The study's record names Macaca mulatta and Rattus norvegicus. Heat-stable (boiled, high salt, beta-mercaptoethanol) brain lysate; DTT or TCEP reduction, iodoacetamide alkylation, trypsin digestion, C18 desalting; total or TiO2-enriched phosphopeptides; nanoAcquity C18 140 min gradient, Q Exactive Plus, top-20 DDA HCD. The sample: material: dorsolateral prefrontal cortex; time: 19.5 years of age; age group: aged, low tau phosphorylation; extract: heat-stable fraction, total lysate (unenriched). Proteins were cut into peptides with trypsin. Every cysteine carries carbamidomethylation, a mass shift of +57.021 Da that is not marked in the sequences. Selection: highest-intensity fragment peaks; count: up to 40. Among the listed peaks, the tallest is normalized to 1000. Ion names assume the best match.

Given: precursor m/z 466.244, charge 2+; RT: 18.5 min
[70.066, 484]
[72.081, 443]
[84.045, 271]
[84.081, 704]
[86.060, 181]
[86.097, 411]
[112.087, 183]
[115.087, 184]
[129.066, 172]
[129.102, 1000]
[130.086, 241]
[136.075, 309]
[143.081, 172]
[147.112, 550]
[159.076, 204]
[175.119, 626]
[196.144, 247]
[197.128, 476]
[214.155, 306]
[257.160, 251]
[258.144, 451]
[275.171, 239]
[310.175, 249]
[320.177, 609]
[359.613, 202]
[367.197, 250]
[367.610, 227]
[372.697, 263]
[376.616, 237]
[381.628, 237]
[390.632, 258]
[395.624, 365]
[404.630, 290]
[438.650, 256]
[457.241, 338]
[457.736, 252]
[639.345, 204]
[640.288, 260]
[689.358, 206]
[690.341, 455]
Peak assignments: y1-H2O = 129.102; imm K-NH3 = 84.081; y1 = 147.112; y6 = 690.341; y2-NH3 = 258.144; imm L/I = 86.097; p-H2O++ = 457.241; a2 = 214.155; imm Q-NH3 = 84.045; b6-NH3 = 640.288; p-NH3++ = 457.736; y2-H2O = 257.160; y1-NH3 = 130.086; y2 = 275.171
Likeliest peptide: QIGDKDQK
Assignment confidence: highly likely, 90%
Mods: none | Share of listed intensity explained: 43% | Backbone bonds with an ion: 3 of 7